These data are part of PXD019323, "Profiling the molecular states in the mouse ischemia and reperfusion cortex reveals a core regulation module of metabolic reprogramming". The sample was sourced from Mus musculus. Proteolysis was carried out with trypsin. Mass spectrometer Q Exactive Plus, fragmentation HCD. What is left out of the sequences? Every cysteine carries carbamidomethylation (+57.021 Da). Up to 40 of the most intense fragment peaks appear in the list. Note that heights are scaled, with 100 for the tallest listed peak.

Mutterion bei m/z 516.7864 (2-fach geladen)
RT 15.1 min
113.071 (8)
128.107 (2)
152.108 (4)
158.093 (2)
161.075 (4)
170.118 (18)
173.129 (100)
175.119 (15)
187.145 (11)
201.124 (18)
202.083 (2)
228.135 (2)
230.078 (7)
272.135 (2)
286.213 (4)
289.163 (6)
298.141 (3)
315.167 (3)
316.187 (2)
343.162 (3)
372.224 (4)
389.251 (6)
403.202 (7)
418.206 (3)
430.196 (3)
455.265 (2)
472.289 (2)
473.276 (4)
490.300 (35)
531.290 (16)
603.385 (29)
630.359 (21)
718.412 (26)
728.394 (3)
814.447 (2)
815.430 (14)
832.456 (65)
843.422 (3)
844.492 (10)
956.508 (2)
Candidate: SLNDITK[+86.0368]R
Chance of being right: 90%
Modified residues: hydroxyisobutyrylation on K7
Formula: C43H77N13O16
Share of listed intensity explained: 73%
Cleavages seen: 7 of 7
Neutral mass: 1031.558 Da
Stretches of unproven order: none
Labelled peaks:
158.093: y1-NH3
173.129: a2
175.119: y1
201.124: b2
202.083: ND-CO internal
228.135: LN internal
230.078: ND internal
298.141: b3-NH3
315.167: b3
316.187: TK[+86.0368] internal
343.162: LND internal
372.224: y2-NH3
389.251: y2
430.196: b4
472.289: y3-H2O
473.276: y7 2+
490.300: y3
603.385: y4
718.412: y5
814.447: y6-H2O
815.430: y6-NH3
832.456: y6